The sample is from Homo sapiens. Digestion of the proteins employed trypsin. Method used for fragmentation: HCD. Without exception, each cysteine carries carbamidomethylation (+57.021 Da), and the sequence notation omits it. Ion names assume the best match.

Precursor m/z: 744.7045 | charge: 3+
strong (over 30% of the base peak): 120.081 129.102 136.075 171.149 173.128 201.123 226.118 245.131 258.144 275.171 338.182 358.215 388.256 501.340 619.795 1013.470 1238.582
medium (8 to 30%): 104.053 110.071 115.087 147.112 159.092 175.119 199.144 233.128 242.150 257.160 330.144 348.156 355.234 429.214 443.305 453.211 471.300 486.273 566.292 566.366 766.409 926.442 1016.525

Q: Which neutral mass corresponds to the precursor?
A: (m/z − 1.00728) × 3 = 2231.092 Da.

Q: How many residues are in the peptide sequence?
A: It contains 19 residues.

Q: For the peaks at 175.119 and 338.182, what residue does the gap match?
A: Gap of 163.063 observed, consistent with residue mass 163.063 for tyrosine (Y).

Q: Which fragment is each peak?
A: 175.119 (y1 +R), 338.182 (y2 +Y), 453.211 (y3 +D), 566.292 (y4 +L), 766.409 (y6 +SI), 926.442 (y7 +C), 1013.470 (y8 +S), 1238.582 (y10 +PQ), 619.795 (y10^2), 201.123 (b2 +SI), 173.128 (a2), 226.118 (PQ internal), 330.144 (PYS-H2O internal), 348.156 (PYS internal), 358.215 (IFP internal), 120.081 (immonium F), 136.075 (immonium Y)

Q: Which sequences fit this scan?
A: {"SIFPYSVSLPQSCSILDYR": 0.99}

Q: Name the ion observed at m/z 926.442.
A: mz=926.442; ion=y7; description=the last 7 residues (CSILDYR), charge 1+

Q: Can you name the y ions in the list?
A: y1, y2, y3, y4, y6, y7, y8 and y10.

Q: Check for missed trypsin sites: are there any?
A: Missed cleavages: none.

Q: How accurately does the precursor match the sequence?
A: The deviation from the calculated m/z of 744.7050 is -0.7 ppm.